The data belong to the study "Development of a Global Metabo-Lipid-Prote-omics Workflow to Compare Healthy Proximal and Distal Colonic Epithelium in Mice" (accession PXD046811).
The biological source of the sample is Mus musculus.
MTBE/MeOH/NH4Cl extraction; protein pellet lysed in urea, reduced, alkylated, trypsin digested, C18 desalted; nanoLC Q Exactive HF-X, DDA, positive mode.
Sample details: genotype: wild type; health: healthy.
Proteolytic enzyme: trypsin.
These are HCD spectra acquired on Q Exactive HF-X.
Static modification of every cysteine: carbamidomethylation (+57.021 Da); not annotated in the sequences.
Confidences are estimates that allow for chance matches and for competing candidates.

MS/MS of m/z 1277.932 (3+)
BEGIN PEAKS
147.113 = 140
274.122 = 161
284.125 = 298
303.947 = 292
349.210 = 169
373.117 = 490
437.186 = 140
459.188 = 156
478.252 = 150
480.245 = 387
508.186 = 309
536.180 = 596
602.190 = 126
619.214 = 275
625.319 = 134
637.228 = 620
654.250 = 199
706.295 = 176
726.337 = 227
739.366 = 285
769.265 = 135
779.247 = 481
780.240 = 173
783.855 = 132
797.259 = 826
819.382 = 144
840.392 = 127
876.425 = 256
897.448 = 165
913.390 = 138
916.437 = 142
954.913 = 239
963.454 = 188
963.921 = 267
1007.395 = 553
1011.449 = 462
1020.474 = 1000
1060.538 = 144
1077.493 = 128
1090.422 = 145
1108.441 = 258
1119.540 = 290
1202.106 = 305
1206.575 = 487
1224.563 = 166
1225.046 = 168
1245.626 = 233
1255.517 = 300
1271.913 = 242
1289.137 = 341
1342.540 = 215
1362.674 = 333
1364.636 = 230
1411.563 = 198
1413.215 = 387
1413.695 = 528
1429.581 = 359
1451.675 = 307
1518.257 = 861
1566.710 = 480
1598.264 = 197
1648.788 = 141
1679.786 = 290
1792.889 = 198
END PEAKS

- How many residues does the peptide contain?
  A total of 35 residues.

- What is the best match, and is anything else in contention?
  - CPDYTCPITFSSPADITILLDSSASVGSHNFETTK (good)

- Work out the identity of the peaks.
  y1 (147.113), y3 (349.210), y4 (478.252), y5 (625.319), y6 (739.366), y7 (876.425), y8 (963.454), y9 (1020.474), y10 (1119.540), y11 (1206.575), y13 (1364.636), y14 (1451.675), y14++ (726.337), y15 (1566.710), y15++ (783.855), y16 (1679.786), y16++ (840.392), y17 (1792.889), y20++ (1060.538), y23++ (1202.106), y24++ (1245.626), y25++ (1289.137), y26++ (1362.674), y27++ (1413.215), y29++ (1518.257), y30++ (1598.264), y31++ (1648.788), b3 (373.117), b4 (536.180), b5 (637.228), b6 (797.259), b8 (1007.395), b9 (1108.441), b10 (1255.517), b11 (1342.540), b12 (1429.581), b5-H2O (619.214), b6-H2O (779.247), b9-H2O (1090.422), b12-H2O (1411.563), a4 (508.186), a6 (769.265), p-H2O+++ (1271.913), int. PAD (284.125)

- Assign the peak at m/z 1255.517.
  That peak, m/z 1255.517, is b10: the first 10 residues (CPDYTCPITF), charge 1+.